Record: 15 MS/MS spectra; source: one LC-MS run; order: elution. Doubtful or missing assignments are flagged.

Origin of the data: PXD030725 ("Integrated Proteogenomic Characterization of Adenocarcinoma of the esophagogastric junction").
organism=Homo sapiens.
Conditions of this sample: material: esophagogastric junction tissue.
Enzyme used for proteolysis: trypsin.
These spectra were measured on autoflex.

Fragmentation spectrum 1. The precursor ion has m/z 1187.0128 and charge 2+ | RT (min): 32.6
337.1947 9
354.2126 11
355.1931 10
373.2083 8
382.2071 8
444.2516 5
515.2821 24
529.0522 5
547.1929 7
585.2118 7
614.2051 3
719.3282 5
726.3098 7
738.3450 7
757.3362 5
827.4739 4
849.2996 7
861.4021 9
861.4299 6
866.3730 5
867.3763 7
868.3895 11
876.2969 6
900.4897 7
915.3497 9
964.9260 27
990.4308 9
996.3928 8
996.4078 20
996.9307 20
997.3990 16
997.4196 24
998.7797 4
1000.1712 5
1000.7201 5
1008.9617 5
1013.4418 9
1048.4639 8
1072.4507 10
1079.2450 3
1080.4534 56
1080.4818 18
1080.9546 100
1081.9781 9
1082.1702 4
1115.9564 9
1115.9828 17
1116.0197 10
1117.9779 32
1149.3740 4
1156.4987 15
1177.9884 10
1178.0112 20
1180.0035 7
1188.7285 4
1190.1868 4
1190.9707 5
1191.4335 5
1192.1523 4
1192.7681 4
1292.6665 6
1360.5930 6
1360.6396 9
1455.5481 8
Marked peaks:
373.21 → y3 +EPK
444.25 → y4 +A
515.28 → y5 +A
827.47 → y8 +QAL
1360.59 → y12
996.41 → y17^2+
1080.45 → y19^2+ +PA
1115.98 → y20^2+ +A
382.21 → b5
866.37 → b9
1013.44 → b10 +M[Oxidation]
355.19 → y3-H2O
1048.46 → y19-CH4SO^2+
719.33 → b8-H2O
354.21 → a5
1178.01 → precursor-H2O^2+
1080.95 → y19^2+ isotope
Candidate sequences:
- AAAPAPEEEM[Oxidation]DEC[Carbamidomethyl]EQALAAEPK: very likely
Precursor error: -1.6 ppm
Cleavages seen: 9 of 21

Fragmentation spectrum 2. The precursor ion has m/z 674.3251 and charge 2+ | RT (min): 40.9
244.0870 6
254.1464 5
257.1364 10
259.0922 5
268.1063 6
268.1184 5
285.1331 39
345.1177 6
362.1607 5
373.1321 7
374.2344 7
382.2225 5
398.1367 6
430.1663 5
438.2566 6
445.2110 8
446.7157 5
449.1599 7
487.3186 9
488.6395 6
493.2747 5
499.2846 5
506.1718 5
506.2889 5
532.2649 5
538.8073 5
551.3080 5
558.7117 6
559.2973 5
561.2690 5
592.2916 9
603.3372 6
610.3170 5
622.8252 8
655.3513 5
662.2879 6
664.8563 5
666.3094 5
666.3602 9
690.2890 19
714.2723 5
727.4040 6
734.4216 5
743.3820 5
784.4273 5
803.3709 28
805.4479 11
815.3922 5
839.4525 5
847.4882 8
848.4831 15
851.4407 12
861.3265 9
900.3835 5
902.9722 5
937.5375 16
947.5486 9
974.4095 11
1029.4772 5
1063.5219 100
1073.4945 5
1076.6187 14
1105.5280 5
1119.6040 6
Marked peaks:
374.23 → y3 +LNK
487.32 → y4 +L
851.44 → y7 +C[Carbamidomethyl]GF
1063.52 → y9 +PD
532.26 → y9^2+
285.13 → b2 +FH
714.27 → b6
861.33 → b7 +F
974.41 → b8 +L
592.29 → y10-NH3^2+
257.14 → a2
690.29 → int(PDC[Carbamidomethyl]GFL)
Candidate sequences:
- FHPDC[Carbamidomethyl]GFLLNK: near certain
Precursor error: -6.3 ppm
Cleavages seen: 5 of 10

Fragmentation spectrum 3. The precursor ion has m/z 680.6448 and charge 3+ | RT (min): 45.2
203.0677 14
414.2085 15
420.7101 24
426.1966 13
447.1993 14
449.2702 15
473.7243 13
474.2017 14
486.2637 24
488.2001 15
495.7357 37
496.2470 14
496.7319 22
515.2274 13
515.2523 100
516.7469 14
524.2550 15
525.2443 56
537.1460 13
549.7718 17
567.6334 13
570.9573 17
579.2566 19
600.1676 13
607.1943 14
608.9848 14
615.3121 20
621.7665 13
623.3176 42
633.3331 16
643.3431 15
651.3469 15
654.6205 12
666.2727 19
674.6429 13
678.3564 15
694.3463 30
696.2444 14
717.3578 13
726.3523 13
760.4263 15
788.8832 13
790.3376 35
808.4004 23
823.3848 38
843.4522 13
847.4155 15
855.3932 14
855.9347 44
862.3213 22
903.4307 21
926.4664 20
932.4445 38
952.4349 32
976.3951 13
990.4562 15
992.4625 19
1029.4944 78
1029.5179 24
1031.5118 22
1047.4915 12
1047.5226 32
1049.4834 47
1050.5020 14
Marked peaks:
486.26 → y4
633.33 → y5 +F
1047.49 → y9
524.26 → y9^2+
717.36 → y13^2+
607.19 → b5
932.44 → y8-H2O
1029.49 → y9-H2O
515.25 → y9-H2O^2+
615.31 → y11-H2O^2+
862.32 → b8-H2O
674.64 → precursor-H2O^3+
Candidate sequences:
- GTC[Carbamidomethyl]QC[Carbamidomethyl]SVSLPDTTFPVDR: toss-up

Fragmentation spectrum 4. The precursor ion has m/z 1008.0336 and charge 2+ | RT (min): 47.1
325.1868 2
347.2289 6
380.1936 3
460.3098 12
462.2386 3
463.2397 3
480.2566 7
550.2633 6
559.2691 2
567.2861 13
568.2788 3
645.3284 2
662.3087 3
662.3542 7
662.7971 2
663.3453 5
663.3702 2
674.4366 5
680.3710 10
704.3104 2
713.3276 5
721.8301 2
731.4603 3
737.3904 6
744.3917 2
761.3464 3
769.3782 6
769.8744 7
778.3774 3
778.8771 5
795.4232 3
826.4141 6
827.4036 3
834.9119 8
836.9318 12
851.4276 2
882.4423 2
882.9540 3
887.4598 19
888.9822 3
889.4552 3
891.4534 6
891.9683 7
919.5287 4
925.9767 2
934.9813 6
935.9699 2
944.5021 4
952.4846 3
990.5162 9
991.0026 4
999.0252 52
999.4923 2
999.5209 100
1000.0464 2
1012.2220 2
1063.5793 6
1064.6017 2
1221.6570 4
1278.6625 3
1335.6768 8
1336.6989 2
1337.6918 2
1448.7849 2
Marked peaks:
347.23 → y3 +SLK
737.39 → y6 +ENF
1448.78 → y12
567.29 → b5
680.37 → b6 +L
934.98 → b16^2+
891.97 → y15-H2O^2+
550.26 → b5-NH3
662.35 → b6-H2O
663.35 → b6-NH3
826.41 → b14-NH3^2+
925.98 → b16-H2O^2+
999.03 → precursor-H2O^2+
999.52 → precursor-NH3^2+
Candidate sequences:
- TLSQHLNDLKKENFSLK: very likely
Precursor error: -15.9 ppm
Cleavages seen: 5 of 16

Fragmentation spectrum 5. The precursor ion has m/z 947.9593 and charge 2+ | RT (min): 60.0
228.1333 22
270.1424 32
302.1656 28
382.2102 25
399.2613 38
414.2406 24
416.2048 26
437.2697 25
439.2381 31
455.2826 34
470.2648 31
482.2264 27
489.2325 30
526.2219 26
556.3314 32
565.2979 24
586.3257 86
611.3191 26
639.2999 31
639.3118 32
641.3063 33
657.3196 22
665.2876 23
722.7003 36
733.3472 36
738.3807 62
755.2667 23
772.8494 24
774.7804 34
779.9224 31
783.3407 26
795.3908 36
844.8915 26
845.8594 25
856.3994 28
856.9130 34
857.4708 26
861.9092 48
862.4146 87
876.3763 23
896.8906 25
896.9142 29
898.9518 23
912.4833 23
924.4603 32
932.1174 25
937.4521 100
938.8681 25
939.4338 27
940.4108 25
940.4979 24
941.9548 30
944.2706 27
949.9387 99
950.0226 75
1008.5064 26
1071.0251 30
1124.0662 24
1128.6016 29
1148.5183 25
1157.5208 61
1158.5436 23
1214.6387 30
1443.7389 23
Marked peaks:
937.45 → y8
1157.52 → y10 +GY
861.91 → y15^2+
526.22 → b5
639.31 → b6 +L
738.38 → b7 +V
795.39 → b8 +G
733.35 → y7-H2O
939.43 → precursor-NH3^2+
862.41 → y15^2+ isotope
Candidate sequences:
- TAHSELVGYWSVEFGGR: very likely
Precursor error: +1.6 ppm
Cleavages seen: 6 of 16

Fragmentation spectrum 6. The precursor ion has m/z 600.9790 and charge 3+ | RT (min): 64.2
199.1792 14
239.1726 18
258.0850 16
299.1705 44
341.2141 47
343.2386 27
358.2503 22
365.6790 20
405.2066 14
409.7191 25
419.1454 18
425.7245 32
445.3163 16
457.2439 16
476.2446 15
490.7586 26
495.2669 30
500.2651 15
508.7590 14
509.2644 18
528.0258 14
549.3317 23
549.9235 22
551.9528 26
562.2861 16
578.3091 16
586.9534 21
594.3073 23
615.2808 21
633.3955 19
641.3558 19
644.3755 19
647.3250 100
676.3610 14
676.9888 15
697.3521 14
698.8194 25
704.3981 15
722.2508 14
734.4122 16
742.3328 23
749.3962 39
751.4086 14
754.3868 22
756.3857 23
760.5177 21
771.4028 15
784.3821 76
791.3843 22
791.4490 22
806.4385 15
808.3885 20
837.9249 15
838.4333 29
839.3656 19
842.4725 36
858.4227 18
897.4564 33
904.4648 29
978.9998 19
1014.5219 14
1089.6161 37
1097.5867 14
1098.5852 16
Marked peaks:
647.33 → y5
784.38 → y6 +H
897.46 → y7 +I
1097.59 → y9 +SL
641.36 → y11^2+ +AL
405.21 → b3 +KFE
791.38 → b7
904.46 → b8 +L
754.39 → y13-H2O^2+
1098.59 → y9 isotope
Candidate sequences:
- KFEDALSLIHSAWQR: near certain
Precursor error: -9.3 ppm
Cleavages seen: 7 of 14

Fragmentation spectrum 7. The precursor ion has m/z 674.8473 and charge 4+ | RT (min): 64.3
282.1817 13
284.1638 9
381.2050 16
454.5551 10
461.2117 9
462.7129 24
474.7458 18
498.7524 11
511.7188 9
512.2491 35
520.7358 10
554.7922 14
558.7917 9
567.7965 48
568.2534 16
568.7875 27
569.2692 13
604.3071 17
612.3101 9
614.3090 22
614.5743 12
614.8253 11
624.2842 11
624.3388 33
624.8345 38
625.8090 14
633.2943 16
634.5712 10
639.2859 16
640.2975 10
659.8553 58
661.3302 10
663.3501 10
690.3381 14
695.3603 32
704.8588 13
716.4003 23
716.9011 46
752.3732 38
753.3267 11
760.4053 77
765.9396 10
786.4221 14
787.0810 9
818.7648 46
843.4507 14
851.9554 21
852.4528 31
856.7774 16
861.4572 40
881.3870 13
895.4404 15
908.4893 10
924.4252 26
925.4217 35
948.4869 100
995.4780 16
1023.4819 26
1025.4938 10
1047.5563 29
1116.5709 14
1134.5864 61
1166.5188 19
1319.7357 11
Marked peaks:
663.35 → y5
760.41 → y6 +P
861.46 → y7 +T
948.49 → y8 +S
474.75 → y8^2+
1047.56 → y9 +V
1134.59 → y10 +S
567.80 → y10^2+
624.34 → y11^2+ +L
659.86 → y12^2+ +A
716.40 → y13^2+ +L
765.94 → y14^2+ +V
851.96 → y16^2+ +GD
908.49 → y17^2+ +I
786.42 → y22^3+
818.76 → y23^3+ +P
856.78 → y24^3+ +N
881.39 → b9
1166.52 → b12 +IGD
633.29 → b13^2+ +V
843.45 → y7-H2O
1116.57 → y10-H2O
558.79 → y10-H2O^2+
624.28 → b13-H2O^2+
568.25 → int(PGFHE)
639.29 → int(PGFHEA)
852.45 → y16^2+ isotope
Candidate sequences:
- GANPGFHEAIGDVLALSVSTPEHLHK: near certain
Precursor error: -4.3 ppm
Cleavages seen: 15 of 25

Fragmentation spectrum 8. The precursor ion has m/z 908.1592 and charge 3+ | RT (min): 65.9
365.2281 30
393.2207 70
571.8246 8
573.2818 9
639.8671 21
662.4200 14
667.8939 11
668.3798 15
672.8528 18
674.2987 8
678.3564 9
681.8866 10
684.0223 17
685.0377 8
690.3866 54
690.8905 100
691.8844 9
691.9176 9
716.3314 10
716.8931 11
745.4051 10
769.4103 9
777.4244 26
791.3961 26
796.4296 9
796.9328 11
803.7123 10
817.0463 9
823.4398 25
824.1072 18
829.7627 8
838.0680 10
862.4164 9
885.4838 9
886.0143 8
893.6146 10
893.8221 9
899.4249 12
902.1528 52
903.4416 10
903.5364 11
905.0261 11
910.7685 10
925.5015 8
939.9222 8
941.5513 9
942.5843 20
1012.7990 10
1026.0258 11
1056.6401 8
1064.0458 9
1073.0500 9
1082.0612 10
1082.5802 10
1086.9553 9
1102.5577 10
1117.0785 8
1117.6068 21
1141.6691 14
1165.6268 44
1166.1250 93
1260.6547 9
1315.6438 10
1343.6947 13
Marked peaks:
1343.69 → y13
791.40 → y15^2+ +HT
1165.63 → y23^2+
393.22 → b4
941.55 → b10
1141.67 → b12 +LS
639.87 → b13^2+ +H
690.39 → b14^2+ +T
796.43 → b16^2+ +PD
1082.06 → b22^2+
1117.61 → b23^2+ +A
885.48 → y8-NH3
365.23 → a4
902.15 → precursor-H2O^3+
796.93 → b16^2+ isotope
1166.13 → y23^2+ isotope
Candidate sequences:
- AALHPPALAVLSHTPDGATQTIAWVGK: very likely
Precursor error: -1.6 ppm
Cleavages seen: 8 of 26

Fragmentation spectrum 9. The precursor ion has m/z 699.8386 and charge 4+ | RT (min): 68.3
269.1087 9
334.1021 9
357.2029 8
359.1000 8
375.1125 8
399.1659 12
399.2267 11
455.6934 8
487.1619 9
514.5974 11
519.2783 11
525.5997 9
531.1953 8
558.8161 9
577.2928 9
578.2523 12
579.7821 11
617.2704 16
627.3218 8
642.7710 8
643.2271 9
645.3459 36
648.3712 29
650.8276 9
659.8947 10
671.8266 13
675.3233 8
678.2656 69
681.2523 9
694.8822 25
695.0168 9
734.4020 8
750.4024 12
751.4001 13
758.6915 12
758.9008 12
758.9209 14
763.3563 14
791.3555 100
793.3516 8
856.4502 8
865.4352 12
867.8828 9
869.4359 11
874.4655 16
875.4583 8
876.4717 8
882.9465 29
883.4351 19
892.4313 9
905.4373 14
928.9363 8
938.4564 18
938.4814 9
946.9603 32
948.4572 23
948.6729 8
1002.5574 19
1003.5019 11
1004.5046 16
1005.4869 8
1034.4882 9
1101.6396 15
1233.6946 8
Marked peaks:
648.37 → y5
874.47 → y7 +PE
1002.56 → y8 +K
1101.64 → y9 +V
645.35 → y11^2+ +GM
694.88 → y12^2+ +V
758.92 → y13^2+ +Q
946.96 → y16^2+ +ESC[Carbamidomethyl]
1003.50 → y17^2+ +I
269.11 → b2 +MH
531.20 → b4 +FD
678.27 → b5 +F
791.36 → b6 +L
856.45 → y7-H2O
750.40 → y13-NH3^2+
938.46 → y16-NH3^2+
763.36 → a6
Candidate sequences:
- MHFDFLIESC[Carbamidomethyl]QVGMVKPEPQIYK: near certain
Precursor error: -8.3 ppm
Cleavages seen: 12 of 22

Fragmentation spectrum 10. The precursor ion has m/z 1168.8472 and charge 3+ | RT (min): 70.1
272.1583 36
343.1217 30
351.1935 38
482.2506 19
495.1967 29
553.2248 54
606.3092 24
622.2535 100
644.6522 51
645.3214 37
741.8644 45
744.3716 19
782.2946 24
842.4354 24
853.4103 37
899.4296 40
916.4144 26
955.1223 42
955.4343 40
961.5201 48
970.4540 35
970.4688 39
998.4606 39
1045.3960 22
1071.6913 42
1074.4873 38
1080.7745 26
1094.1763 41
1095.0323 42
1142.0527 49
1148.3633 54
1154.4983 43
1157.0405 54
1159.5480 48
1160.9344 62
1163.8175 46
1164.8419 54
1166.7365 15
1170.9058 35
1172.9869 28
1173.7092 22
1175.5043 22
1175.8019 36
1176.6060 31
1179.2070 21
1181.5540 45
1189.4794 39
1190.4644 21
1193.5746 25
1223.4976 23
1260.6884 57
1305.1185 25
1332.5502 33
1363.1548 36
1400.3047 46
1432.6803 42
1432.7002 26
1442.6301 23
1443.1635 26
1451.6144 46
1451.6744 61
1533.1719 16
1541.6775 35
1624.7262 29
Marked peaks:
606.31 → y5
842.44 → y7 +VH
1432.70 → y13
853.41 → y15^2+ +IC[Carbamidomethyl]
970.47 → y17^2+ +PH
1305.12 → y22^2+
1541.68 → y26^2+
622.25 → b5
782.29 → b6 +C[Carbamidomethyl]
1159.55 → y10-H2O
1533.17 → y26-NH3^2+
Candidate sequences:
- C[Carbamidomethyl]VYQAC[Carbamidomethyl]NYEETFPHIC[Carbamidomethyl]AALGDYVHAC[Carbamidomethyl]SLR: very likely
Precursor error: +1.2 ppm
Cleavages seen: 9 of 28

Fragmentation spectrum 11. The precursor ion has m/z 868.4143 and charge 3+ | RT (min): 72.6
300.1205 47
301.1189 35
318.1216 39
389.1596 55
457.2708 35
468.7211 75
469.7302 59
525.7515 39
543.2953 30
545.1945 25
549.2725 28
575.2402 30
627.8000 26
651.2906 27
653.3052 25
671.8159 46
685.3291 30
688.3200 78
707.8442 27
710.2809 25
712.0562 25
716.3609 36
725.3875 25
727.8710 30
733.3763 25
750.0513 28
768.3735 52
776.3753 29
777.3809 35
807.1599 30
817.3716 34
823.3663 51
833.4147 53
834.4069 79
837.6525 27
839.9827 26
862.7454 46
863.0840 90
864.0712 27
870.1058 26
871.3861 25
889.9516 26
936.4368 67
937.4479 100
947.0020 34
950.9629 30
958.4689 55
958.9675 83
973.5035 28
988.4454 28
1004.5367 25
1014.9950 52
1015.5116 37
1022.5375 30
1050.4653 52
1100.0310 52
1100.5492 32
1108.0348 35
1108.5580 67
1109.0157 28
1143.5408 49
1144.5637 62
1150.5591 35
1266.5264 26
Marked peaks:
936.44 → y8
468.72 → y8^2+
1050.47 → y9 +N
525.75 → y9^2+
958.47 → y17^2+
1015.00 → y18^2+ +I
1108.03 → y19^2+ +W
1143.54 → y20^2+ +A
318.12 → b3 +STE
389.16 → b4 +A
575.24 → b5 +W
688.32 → b6 +I
817.37 → b7 +E
685.33 → b12^2+
777.38 → b14^2+ +LA
834.41 → b15^2+ +N
300.12 → b3-H2O
768.37 → b14-H2O^2+
862.75 → precursor-NH3^3+
863.08 → precursor-NH3^3+ isotope
958.97 → y17^2+ isotope
Candidate sequences:
- STEAWIENTSHLLANPADYDSLR: very likely
Precursor error: -3.4 ppm
Cleavages seen: 8 of 22

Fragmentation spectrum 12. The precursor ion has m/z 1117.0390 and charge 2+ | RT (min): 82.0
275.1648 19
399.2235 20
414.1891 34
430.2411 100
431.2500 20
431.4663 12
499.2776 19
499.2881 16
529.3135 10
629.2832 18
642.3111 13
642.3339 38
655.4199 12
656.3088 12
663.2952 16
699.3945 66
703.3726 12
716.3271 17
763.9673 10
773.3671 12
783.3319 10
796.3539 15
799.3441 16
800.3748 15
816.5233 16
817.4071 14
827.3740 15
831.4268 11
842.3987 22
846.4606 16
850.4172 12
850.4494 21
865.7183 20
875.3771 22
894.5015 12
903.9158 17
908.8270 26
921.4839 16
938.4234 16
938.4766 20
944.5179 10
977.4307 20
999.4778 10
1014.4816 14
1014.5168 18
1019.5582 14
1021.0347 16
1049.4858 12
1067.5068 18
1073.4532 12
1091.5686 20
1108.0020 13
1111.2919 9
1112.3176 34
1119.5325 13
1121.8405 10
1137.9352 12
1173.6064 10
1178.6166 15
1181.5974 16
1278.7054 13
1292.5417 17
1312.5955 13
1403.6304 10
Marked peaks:
430.24 → y3 +PWK
529.31 → y4 +V
703.37 → y6 +SS
831.43 → y7 +Q
944.52 → y8 +L
1067.51 → y18^2+
642.33 → y11-H2O^2+
783.33 → b7-H2O
Candidate sequences:
- VQADLNC[Carbamidomethyl]MEDLLQSSVPWK: very likely
Precursor error: +3.6 ppm
Cleavages seen: 6 of 18

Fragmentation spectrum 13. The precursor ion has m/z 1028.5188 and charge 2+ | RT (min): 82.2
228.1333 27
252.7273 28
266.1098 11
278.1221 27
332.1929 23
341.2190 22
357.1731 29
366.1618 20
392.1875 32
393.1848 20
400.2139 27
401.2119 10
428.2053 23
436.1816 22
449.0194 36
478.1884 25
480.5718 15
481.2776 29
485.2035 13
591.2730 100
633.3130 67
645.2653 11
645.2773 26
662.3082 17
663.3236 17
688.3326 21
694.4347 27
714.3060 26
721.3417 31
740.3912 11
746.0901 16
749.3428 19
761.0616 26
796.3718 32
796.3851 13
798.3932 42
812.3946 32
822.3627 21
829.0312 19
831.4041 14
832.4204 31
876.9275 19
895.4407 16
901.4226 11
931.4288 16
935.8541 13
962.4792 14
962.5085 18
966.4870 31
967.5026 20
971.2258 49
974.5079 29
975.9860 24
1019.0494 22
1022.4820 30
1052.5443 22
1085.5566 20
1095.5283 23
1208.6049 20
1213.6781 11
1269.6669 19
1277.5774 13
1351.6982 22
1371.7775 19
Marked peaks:
633.31 → y5
796.39 → y6 +Y
895.44 → y7 +V
966.49 → y8 +A
1095.53 → y9 +E
1208.60 → y10 +L
228.13 → b2 +NI
357.17 → b3 +E
591.27 → b5 +YA
662.31 → b6 +A
749.34 → b7 +S
962.48 → y17-H2O^2+
645.28 → b6-NH3
721.34 → a7
Candidate sequences:
- NIEYAASVLEAVYIDETR: near certain
Precursor error: +3.4 ppm
Cleavages seen: 11 of 17

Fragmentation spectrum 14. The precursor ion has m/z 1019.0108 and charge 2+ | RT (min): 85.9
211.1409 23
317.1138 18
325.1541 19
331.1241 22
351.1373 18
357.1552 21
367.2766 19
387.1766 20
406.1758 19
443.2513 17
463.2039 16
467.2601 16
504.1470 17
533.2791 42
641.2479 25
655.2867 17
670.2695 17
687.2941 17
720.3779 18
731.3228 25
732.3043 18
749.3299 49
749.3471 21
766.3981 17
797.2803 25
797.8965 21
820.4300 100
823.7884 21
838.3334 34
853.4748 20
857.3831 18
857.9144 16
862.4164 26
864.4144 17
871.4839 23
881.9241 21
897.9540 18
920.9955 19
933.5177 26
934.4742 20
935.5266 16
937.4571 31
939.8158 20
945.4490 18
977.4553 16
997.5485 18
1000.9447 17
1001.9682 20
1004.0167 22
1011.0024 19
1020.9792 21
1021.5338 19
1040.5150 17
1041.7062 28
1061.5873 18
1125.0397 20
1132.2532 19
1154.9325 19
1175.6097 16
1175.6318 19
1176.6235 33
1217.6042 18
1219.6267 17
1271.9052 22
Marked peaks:
533.28 → y4
820.43 → y7 +TSV
933.52 → y8 +L
467.26 → y8^2+
1061.59 → y9 +Q
1175.61 → y10 +N
749.33 → b6
862.42 → b7 +L
1217.60 → b10 +NQL
766.40 → y13-H2O^2+
731.32 → b6-H2O
732.30 → b6-NH3
Candidate sequences:
- EVQMNFLNQLTSVFNPR: very likely
Precursor error: -3.9 ppm
Cleavages seen: 6 of 16

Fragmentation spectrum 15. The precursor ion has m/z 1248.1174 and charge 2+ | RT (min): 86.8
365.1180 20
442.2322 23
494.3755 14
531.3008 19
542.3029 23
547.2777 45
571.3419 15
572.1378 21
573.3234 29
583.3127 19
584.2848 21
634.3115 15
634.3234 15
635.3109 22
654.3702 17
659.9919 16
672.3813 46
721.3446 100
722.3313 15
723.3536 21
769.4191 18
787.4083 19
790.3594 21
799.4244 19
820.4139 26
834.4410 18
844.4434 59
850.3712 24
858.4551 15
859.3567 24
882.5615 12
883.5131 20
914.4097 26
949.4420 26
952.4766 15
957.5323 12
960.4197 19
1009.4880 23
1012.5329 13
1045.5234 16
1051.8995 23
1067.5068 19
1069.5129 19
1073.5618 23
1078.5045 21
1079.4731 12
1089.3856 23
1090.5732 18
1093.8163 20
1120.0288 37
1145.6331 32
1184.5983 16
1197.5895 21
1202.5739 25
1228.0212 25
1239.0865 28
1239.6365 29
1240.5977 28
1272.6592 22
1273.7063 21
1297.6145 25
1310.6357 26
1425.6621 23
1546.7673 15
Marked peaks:
547.28 → y6
634.31 → y7 +S
721.34 → y8 +S
820.41 → y9 +V
949.44 → y10 +E
1078.50 → y11 +E
672.38 → b7
787.41 → b8 +D
844.44 → b9 +G
957.53 → b10 +L
1546.77 → b15
654.37 → b7-H2O
769.42 → b8-H2O
Candidate sequences:
- SAVTSLLDGLNQAFEEVSSQSGGAK: very likely
Precursor error: +0.6 ppm
Cleavages seen: 10 of 24